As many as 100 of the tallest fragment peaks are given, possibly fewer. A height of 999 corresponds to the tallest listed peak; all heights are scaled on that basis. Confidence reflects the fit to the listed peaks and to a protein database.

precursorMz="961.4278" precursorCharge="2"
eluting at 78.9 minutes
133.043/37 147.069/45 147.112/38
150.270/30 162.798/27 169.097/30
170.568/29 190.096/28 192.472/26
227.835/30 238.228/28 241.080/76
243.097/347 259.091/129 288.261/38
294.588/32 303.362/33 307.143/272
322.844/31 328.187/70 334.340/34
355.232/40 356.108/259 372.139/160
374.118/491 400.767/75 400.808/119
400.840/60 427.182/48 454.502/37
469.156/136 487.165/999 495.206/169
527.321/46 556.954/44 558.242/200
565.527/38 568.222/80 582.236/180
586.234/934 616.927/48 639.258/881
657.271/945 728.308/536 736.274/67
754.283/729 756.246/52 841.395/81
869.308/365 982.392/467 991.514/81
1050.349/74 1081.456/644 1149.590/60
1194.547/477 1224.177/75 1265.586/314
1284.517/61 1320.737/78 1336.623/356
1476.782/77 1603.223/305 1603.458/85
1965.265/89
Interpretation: ADEEVQALVVDNGSGMC(cam)K
Confidence: probable
Runners-up: none found
Modifications: carbamidomethylation on C17; Chemical formula: C77H128N22O31S2; Error: -7.6 ppm; Explained intensity: 16%; Cleavages seen: 5 of 17; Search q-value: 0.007; Taxon: Schistosoma mansoni
Ion assignments: 639.26 = y(6); 1265.59 = b(12)-H2O; 307.14 = y(2); 582.24 = y(5); 495.21 = y(4); 736.27 = y(7)-NH3; 147.11 = y(1); 133.04 = immonium C(cam)

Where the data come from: The sample was sourced from Schistosoma mansoni. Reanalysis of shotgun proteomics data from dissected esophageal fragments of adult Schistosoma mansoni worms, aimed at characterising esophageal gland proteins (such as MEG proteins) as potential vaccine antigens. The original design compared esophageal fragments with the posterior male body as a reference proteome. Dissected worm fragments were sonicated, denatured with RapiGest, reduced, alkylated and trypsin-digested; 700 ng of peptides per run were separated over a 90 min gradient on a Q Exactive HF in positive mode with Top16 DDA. Recorded for this sample: material: esophageal fragment of adult worm; time: adult, 45 days after mouse infection. Protein digestion was performed with trypsin. The mass spectrometer was Q Exactive HF.